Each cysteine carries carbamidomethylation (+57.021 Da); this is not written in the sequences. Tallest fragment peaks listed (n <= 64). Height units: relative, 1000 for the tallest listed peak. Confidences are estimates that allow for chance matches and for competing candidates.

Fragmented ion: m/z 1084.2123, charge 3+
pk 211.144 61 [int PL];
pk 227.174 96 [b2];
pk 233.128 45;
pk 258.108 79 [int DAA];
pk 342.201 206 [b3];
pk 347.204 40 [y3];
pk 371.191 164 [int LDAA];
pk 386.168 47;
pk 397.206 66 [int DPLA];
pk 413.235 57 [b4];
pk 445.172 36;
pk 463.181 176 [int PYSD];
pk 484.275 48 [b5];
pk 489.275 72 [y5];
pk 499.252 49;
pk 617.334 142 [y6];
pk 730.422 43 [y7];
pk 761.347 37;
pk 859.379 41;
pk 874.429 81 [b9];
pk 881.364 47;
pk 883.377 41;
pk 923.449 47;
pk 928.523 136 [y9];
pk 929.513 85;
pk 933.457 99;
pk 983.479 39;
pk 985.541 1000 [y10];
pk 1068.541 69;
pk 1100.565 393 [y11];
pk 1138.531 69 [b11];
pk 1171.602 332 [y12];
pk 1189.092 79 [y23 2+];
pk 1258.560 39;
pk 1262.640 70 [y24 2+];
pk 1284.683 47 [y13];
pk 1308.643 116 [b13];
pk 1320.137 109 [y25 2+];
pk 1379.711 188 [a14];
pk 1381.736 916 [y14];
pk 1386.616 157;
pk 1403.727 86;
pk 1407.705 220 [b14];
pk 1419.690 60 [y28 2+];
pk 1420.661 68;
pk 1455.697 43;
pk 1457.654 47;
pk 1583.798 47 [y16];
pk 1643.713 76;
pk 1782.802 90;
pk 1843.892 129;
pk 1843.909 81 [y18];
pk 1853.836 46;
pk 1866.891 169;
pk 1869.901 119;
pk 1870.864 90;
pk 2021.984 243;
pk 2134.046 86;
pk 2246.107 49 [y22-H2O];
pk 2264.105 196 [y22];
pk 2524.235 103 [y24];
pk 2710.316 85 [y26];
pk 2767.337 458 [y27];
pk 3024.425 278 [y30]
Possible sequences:
1) ILDAAGADFIELGVPYSDPLADGPTIQAAATR with a sodium ion in place of a proton (+21.982 Da) (unlocalised) (0.90)
Measured neutral mass: 3249.615 Da

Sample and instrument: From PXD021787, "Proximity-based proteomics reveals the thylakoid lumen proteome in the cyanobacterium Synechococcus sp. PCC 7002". The study covers Synechococcus sp. and Picosynechococcus sp. PCC 7002. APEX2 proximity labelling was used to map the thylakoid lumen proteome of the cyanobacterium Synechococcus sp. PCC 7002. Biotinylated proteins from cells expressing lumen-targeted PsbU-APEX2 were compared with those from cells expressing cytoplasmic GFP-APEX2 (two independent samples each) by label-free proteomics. The sample: strain: PCC 7002; material: cells; medium: A+ medium, 37 °C, continuous light; treatment: biotin-phenol 2.5 mM 30 min then H2O2 10 mM 1 min (APEX2 labelling); extract: streptavidin enrichment of biotinylated proteins, on-bead trypsin digest. Digestion enzyme: trypsin. Run on Q Exactive HF-X. The software merged each recognised isotope cluster into one peak at charge 1.